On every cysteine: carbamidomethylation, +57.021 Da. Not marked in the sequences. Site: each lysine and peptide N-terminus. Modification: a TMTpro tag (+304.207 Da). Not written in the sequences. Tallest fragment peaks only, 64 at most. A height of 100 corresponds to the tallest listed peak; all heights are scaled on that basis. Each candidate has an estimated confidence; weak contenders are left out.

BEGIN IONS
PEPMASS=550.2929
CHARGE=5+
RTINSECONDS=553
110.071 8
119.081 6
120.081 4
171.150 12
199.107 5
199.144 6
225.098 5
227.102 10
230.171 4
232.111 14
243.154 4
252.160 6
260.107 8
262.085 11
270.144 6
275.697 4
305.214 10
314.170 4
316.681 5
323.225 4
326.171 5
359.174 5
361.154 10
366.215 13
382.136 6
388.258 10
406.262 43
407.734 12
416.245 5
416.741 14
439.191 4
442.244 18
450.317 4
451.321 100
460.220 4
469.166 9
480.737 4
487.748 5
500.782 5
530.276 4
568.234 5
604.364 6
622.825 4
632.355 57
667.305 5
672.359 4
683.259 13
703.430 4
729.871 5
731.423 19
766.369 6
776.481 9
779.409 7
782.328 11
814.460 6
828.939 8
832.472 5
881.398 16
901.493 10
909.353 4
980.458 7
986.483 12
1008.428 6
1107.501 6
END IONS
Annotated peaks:
ion	m/z
immonium H	110.07
internal VV-CO	171.15
internal PE-CO	199.11
internal VV	199.14
internal SH	225.10
internal PE	227.10
internal CV-CO	232.11
internal CV	260.11
internal TC	262.09
y2^2	275.70
whole tag	305.21
internal VVD	314.17
internal PEV	326.17
internal CVV	359.17
internal VTC	361.15
internal HED	382.14
b1	406.26
internal DVSH	439.19
y1	451.32
internal VTCV	460.22
internal SHED	469.17
a3	604.36
y8^2	622.83
b3	632.36
y9^2	672.36
a4	703.43
y10^2	729.87
b4	731.42
y4	776.48
y11^2	779.41
b5-H2O	814.46
y12^2	828.94
b5	832.47
b15^2	986.48
Best match: TPEVTCVVVDVSHEDPEVK 99%
Mods: only the fixed ones
Formula: C107[13C]14H197N25[15N]4O40S
Precursor mass error: -2.3 ppm
Explained intensity: 66%
Bonds covered: 12 of 18
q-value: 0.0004
Precursor neutral mass: 2746.428 Da
Stretches of unproven order: P2-E3, C6-V7, S12-D15, P16-E17

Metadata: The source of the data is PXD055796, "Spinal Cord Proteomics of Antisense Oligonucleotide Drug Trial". Organism of origin: Homo sapiens. Sample conditions: run type: fraction series; material: spinal cord tissue; extract: high-pH reversed-phase peptide fraction; fraction: 57. The sample was digested using trypsin. MS2 spectra: HCD, acquired on Orbitrap Astral.